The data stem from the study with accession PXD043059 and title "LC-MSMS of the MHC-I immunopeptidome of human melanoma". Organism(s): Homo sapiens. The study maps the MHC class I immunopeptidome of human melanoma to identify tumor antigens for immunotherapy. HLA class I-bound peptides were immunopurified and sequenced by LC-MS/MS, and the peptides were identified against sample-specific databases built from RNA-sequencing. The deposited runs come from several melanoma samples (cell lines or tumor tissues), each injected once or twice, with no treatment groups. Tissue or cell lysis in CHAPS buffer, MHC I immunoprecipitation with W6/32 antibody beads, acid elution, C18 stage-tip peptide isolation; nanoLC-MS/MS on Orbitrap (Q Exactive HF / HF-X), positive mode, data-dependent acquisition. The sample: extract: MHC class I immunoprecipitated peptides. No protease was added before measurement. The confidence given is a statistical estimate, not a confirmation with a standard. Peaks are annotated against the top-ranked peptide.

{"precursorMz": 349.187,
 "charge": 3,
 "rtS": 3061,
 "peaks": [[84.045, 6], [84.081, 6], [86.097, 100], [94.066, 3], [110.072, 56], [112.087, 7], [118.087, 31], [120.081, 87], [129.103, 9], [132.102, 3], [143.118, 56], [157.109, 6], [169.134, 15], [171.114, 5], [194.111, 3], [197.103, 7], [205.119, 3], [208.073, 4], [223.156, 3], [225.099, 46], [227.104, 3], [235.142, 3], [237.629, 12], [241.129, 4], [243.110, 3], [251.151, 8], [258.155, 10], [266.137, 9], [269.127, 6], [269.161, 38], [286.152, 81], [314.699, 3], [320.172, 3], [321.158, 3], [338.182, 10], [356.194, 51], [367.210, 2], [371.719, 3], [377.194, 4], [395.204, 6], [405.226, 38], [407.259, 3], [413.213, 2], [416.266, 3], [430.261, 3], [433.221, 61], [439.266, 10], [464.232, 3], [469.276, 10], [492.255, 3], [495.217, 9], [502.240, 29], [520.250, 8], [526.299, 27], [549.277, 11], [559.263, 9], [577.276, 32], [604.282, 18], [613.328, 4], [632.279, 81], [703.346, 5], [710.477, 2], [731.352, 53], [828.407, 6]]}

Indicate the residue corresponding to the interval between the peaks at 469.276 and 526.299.
For a gap of 57.023, the match is glycine (G), with residue mass 57.021.

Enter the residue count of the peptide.
Its length is 9 residues.

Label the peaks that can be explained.
86.097 imm L/I, 120.081 imm F, 286.152 b_2, 433.221 b_3, 143.118 internal GL-28, 110.072 imm H, 356.194 y_3, 225.099 internal SH, 405.226 a_3, 269.161 y_2, 577.276 b_5, 502.240 b_4-18, 526.299 y_5, 549.277 a_5, 469.276 y_4, 258.155 a_2, 338.182 y_3-18, 559.263 b_5-18, 251.151 y_2-18, 520.250 b_4, 112.087 imm R-17, 197.103 internal SH-28, 269.127 b_2-17, 84.045 imm E-18, 395.204 internal GLSH, 171.114 internal GL, 613.328 y_6, 235.142 y_4(2+), 492.255 a_4, 132.102 y_1

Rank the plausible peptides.
REFSGLSHL
P(correct): 0.99
Also possible: none found

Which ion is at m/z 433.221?
m/z 433.221 = b_3; the first 3 residues (REF), charge 1+.

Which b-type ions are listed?
b2, b3, b4 and b5.

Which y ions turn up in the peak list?
y1, y2, y3, y4, y5 and y6.

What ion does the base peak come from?
The identity of the m/z 86.097 peak is imm L/I: the immonium ion of leucine or isoleucine.